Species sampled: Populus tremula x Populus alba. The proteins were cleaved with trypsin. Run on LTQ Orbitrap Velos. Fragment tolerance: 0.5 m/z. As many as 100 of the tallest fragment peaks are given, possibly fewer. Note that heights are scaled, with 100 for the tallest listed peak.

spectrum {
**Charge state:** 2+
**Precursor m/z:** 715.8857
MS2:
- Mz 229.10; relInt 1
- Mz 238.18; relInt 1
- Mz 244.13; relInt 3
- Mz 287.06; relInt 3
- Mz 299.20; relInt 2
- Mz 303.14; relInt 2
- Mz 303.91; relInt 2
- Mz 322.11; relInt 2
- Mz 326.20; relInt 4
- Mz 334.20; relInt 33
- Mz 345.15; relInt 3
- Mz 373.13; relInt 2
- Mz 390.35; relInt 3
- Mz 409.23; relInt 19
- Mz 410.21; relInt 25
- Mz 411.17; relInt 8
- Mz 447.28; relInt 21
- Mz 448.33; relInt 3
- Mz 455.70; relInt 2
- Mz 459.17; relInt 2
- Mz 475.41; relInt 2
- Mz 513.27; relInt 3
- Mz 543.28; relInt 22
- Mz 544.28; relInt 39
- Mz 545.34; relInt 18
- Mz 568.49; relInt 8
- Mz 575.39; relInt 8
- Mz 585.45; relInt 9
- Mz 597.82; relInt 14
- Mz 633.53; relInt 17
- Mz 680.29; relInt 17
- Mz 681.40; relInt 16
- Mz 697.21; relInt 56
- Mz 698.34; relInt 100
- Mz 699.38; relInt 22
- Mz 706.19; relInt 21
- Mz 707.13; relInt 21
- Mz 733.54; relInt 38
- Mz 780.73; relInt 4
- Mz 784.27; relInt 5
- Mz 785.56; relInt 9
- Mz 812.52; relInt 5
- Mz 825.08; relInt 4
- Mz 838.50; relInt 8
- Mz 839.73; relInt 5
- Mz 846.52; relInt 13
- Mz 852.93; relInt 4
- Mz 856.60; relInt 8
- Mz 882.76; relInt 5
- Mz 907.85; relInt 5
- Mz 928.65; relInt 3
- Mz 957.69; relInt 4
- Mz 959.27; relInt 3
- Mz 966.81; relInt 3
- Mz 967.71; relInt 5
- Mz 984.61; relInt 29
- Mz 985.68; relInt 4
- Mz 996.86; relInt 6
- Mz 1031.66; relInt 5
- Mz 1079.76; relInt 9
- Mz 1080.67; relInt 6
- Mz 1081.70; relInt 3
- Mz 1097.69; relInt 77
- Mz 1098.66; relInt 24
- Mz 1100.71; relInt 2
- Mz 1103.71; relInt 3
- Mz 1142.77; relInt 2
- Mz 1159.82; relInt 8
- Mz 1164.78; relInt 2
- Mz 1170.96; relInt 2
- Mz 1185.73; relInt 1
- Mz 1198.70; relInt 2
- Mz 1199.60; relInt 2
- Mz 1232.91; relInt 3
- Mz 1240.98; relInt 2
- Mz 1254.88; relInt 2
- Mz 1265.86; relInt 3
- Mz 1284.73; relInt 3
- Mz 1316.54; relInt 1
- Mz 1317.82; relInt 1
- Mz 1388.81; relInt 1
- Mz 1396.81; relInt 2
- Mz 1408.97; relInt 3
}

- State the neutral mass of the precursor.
  M = (m/z − 1.00728) × 2 = 1429.757 Da.

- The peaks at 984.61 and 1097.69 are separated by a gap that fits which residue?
  The gap comes to 113.08. The residue that fits is leucine or isoleucine (L/I), residue mass 113.08.

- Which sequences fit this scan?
  LASQNALSAQLPAF, probability 99%

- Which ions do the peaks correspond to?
  334.20 (y3); 447.28 (y4); 575.39 (y5); 733.54 (y7); 846.52 (y8); 1031.66 (y10); 1159.82 (y11); 585.45 (b6); 698.34 (b7); 785.56 (b8); 856.60 (b9); 984.61 (b10); 1097.69 (b11); 1265.86 (b13); 1142.77 (y11-17); 568.49 (b6-17); 680.29 (b7-18); 838.50 (b9-18); 967.71 (b10-17); 1079.76 (b11-18); 244.13 (a3); 448.33 (y4 isotope); 699.38 (b7 isotope); 985.68 (b10 isotope); 1098.66 (b11 isotope)

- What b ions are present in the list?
  b6, b7, b8, b9, b10, b11 and b13.